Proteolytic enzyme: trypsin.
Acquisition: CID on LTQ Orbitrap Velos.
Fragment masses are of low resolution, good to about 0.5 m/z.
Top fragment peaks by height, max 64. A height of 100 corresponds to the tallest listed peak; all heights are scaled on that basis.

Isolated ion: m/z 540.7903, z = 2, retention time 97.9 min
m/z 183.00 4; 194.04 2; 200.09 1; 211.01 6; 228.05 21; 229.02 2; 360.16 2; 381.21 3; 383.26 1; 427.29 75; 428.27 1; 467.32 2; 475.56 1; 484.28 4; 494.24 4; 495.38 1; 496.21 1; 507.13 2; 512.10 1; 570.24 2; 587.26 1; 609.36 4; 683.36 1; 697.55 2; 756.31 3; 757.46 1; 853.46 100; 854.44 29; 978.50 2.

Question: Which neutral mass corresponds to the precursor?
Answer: With 1.00728 as the proton mass, (m/z − 1.00728) × 2 = 1079.566 Da.

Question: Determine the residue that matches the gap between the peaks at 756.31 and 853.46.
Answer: The peaks are 97.15 apart, matching proline (P) with residue mass 97.05.

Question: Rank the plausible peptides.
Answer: LNPFDIFSK [almost certain]

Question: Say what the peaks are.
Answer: y7 853.46 | y7++ 427.29 | y7 iso1 854.44 | b2 228.05 | b2-NH3 211.01 | y8++ 484.28 | y5 609.36 | y4 494.24 | y3 381.21 | y6 756.31 | b5-NH3 570.24 | b6-NH3 683.36 | y6 iso1 757.46 | b5 587.26 | y4 iso1 495.38 | a2 200.09

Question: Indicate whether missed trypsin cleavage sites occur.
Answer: There are none.

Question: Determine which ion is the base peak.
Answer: The signal at m/z 853.46 corresponds to y7, namely the last 7 residues (PFDIFSK), charge 1+.